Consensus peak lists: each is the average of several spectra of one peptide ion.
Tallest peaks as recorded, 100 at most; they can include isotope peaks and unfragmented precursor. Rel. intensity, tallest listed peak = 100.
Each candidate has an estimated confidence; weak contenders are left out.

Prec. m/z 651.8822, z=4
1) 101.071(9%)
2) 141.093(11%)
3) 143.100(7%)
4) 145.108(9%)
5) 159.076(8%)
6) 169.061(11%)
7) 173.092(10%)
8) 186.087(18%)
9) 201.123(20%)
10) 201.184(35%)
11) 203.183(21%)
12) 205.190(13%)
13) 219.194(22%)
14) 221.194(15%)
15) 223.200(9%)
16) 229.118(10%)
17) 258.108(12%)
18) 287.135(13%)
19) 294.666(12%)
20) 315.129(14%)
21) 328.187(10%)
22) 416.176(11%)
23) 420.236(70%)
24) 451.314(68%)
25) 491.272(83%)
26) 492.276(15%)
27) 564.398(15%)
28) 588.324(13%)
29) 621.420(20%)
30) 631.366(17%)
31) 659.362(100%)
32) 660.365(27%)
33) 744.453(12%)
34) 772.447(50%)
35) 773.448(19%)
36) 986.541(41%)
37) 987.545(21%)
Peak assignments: 659.362: b4, 491.272: b2, 420.236: b1, 451.314: y1, 772.447: b5, 986.541: b7, 660.365: b4 isotope, 987.545: b7 isotope, 201.123: internal DL-CO, 621.420: y3, 773.448: b5 isotope, 186.087: internal GQ, 631.366: a4, 492.276: b2 isotope, 564.398: y2, 315.129: internal GQE, 588.324: b3, 287.135: internal TGQ, 744.453: a5, 258.108: internal QE, 416.176: internal TGQE, 229.118: internal DL, 173.092: internal AT, 328.187: internal LVD, 101.071: Imm-Q, 159.076: internal TG
Putative peptide: [+304.2054]-DAPALVDLATGQEILATGIK[+304.2054], fairly high
Modifications: an iTRAQ 8-plex tag on the N-terminus and an iTRAQ 8-plex tag on K20 | Chemical formula: C102[13C]14H198N28[15N]2O36 | Theoretical neutral mass: 2603.4995 Da

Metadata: Origin (species): Arabidopsis thaliana. MS/MS fragmentation: HCD.